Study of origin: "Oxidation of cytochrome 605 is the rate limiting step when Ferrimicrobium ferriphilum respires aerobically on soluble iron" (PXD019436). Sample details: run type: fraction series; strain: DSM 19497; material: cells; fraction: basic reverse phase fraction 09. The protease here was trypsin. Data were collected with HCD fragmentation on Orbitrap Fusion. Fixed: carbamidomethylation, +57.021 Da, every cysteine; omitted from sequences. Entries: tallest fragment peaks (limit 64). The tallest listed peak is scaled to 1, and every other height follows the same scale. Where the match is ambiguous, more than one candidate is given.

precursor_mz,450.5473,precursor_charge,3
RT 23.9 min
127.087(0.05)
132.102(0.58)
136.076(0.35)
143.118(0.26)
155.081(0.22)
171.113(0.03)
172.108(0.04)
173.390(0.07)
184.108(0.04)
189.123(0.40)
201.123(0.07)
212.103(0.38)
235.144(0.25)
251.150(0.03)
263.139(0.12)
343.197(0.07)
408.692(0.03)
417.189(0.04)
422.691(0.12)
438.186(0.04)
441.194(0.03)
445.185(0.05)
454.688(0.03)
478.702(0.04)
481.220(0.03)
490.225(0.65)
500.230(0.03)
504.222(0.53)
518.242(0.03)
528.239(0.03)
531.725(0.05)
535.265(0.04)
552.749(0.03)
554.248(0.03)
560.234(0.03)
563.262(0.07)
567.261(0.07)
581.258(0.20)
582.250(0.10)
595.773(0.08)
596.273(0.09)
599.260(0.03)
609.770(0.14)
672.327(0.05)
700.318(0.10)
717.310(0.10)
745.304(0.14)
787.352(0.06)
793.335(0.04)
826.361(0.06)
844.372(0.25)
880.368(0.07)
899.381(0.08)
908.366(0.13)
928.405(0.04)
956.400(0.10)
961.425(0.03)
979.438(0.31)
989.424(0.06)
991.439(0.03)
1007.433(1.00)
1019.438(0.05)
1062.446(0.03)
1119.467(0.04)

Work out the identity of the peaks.
132.102 y1 +L; 189.123 y2 +G; 343.197 y4 +PG; 263.139 b2 +VY; 563.262 b4 +YH; 700.318 b5 +H; 787.352 b6 +S; 844.372 b7 +G; 422.691 b7^2; 1007.433 b8 +Y; 504.222 b8^2; 552.749 b9^2 +P; 581.258 b10^2 +G; 609.770 b11^2 +G; 171.113 y2-H2O; 826.361 b7-H2O; 989.424 b8-H2O; 235.144 a2; 535.265 a4; 672.327 a5; 979.438 a8; 127.087 internal PG-CO; 155.081 internal PG; 212.103 internal PGG; 438.186 internal YHH; 445.185 internal HSGY; 136.076 immonium Y

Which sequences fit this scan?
{"VYYHHSGYPGGL": "firm"}

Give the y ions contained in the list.
y1, y2 and y4.

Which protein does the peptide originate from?
Large ribosomal subunit protein uL13 (rplM, A0A0D8FX70), residues 73 to 84.

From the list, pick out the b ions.
b2, b4, b5, b6, b7, b8, b9, b10 and b11.

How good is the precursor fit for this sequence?
Compared with the calculated m/z (450.5473), the error amounts to 0.0 ppm.